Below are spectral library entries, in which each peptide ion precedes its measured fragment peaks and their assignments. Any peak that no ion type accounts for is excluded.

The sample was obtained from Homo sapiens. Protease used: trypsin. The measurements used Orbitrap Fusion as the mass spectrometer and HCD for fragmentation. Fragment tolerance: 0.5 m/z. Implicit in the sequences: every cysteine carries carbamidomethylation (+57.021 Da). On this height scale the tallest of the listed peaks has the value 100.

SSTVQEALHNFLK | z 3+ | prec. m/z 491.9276
110.18: 15.6 (immonium H)
120.16: 55.2 (immonium F)
129.16: 55.6 (y1-H2O+)
147.09: 100.0 (y1+ or a2+)
157.14: 11.5 (b2-H2O+)
175.06: 33.3 (b2+)
258.14: 39.2 (b3-H2O+ or y6+++)
260.25: 17.3 (y2+)
357.20: 10.2 (b4-H2O+)
407.35: 12.9 (y3+)
486.49: 16.5 (y8++)
521.37: 32.9 (y4+)
522.35: 10.1 (y4+ isotope)
550.47: 34.6 (y9++)
641.42: 11.6 (y5-NH3+ or y11-H2O++)
650.63: 17.7 (y11++)
658.43: 45.3 (y5+)
659.48: 24.2 (y5+ isotope)
771.51: 30.1 (y6+)
772.51: 14.4 (y6+ isotope)
825.53: 12.4 (y7-NH3+)
842.57: 44.6 (y7+)
843.59: 22.5 (y7+ isotope)
953.52: 17.3 (b9+)
971.56: 59.7 (y8+)
972.53: 37.5 (y8+ isotope)
1082.60: 31.3 (y9-NH3+)
1083.55: 18.6 (y9-NH3+ isotope)
1099.66: 31.9 (y9+)
1100.63: 21.7 (y9+ isotope)
Match confidence: confident, 99%